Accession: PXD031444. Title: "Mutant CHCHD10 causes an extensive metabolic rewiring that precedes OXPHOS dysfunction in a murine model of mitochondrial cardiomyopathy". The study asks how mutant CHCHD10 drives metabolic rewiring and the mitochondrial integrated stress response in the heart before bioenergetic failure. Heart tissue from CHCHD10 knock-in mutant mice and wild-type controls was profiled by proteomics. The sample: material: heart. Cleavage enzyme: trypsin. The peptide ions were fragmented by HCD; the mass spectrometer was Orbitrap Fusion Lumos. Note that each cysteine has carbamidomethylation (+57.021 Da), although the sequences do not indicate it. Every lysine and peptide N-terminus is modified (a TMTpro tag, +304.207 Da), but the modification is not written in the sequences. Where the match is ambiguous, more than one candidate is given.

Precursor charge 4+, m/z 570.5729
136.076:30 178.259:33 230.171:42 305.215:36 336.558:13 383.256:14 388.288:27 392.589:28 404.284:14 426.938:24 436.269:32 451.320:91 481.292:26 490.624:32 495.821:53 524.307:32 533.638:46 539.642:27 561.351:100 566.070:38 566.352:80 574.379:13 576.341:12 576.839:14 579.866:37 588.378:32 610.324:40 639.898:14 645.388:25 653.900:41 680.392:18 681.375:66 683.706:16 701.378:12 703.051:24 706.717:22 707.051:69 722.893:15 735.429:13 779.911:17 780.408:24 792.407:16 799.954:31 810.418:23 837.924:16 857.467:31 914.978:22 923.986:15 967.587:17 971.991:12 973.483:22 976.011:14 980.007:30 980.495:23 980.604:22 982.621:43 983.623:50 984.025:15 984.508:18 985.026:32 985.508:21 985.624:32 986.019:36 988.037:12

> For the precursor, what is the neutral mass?
2278.262 Da, calculated as (m/z − 1.00728) × 4.

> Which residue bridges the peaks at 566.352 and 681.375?
The residue mass of asparagine (N) with deamidation is 115.027, which matches the gap of 115.023.

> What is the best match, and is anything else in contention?
* RKNPAMYEN(+0.98)DK (0.99)

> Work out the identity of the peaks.
451.320 y(1)
566.352 y(2)
681.375 y(3)
810.418 y(4)
973.483 y(5)
336.558 b(3) 3+
588.378 b(5) 2+
392.589 b(5) 3+
653.900 b(6) 2+
436.269 b(6) 3+
735.429 b(7) 2+
490.624 b(7) 3+
799.954 b(8) 2+
533.638 b(8) 3+
857.467 b(9) 2+
914.978 b(10) 2+
610.324 b(10) 3+
792.407 y(4)-H2O
495.821 b(3)-NH3 2+
579.866 b(5)-NH3 2+
645.388 b(6)-NH3 2+
566.070 precursor-H2O 4+
136.076 Y immonium
305.215 whole tag

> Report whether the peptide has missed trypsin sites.
Cleavage was missed after R1 and K2, for a total of 2.

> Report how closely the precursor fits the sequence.
The m/z should be 570.5713 in theory, so the error is +2.8 ppm.

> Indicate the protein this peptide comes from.
Cytochrome b-c1 complex subunit 8 (Uqcrq, Q9CQ69), residues 72 to 82.